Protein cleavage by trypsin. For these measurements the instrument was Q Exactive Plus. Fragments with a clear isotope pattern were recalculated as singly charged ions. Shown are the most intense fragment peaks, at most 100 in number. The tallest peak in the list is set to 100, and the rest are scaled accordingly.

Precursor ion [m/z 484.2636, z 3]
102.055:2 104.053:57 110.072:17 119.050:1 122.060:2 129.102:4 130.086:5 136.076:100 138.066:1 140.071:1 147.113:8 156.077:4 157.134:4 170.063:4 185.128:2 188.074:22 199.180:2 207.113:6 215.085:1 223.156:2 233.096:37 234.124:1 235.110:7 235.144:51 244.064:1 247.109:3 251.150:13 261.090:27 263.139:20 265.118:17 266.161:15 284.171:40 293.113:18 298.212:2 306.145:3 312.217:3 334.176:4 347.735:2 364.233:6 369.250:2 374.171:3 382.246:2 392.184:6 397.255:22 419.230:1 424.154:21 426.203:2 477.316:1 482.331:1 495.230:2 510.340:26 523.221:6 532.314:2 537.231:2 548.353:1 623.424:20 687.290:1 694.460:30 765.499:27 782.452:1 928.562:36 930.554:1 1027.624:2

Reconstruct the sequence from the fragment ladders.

Charge 3+ and m/z 484.2636 put the neutral mass of the precursor at 1449.769 Da.

y series from the C-terminal end, starting value H2O + H+ (19.018):
y1 147.113: +128.095 = K
y2 284.171: +137.058 = H
y3 397.255: +113.084 = L/I
y4 510.340: +113.085 = L/I
y5 623.424: +113.084 = L/I
y6 694.460: +71.036 = A
y7 765.499: +71.039 = A
y8 928.562: +163.063 = Y
y9 1027.624: +99.062 = V
Final y -> MH+: 423.15 = an unresolved gap

For the b series, read from the N-terminus and start from a proton (1.007):
b2 261.090: +260.083 = tentatively E + M, order unknown
b3 424.154: +163.064 = Y
b4 523.221: +99.067 = V

So far the sequence reads (260.083 Da)YVYAALLLHK, with masses in place of the unread parts. Any L could be I.

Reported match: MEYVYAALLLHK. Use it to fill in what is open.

Gap 260.083 -> ME (260.083)
The peptide's calculated mass is 1449.769 Da.

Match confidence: firm
Peak identities: y1 +K = 147.11 | y2 +H = 284.17 | y3 +L = 397.26 | y4 +L = 510.34 | y5 +L = 623.42 | y5 2+ = 312.22 | y6 +A = 694.46 | y6 2+ = 347.74 | y7 +A = 765.50 | y8 +Y = 928.56 | y9 +V = 1027.62 | b2 +ME = 261.09 | b3 +Y = 424.15 | b4 +V = 523.22 | y1-H2O = 129.10 | y1-NH3 = 130.09 | y2-H2O = 266.16 | a2 = 233.10 | a4 = 495.23 | internal AL-CO = 157.13 | internal AL = 185.13 | internal YA-CO = 207.11 | internal LH-CO = 223.16 | internal YA = 235.11 | internal YV-CO = 235.14 | internal LH = 251.15 | internal YV = 263.14 | internal EY-CO = 265.12 | internal EY = 293.11 | internal ALL = 298.21 | internal YAA = 306.15 | internal VYA = 334.18 | internal LLH = 364.23 | internal AALL = 369.25 | internal EYV-H2O = 374.17 | internal EYV = 392.18 | internal YAAL = 419.23 | internal YVY = 426.20 | internal LLLH = 477.32 | imm. E = 102.06 | imm. M = 104.05 | imm. H = 110.07 | imm. Y = 136.08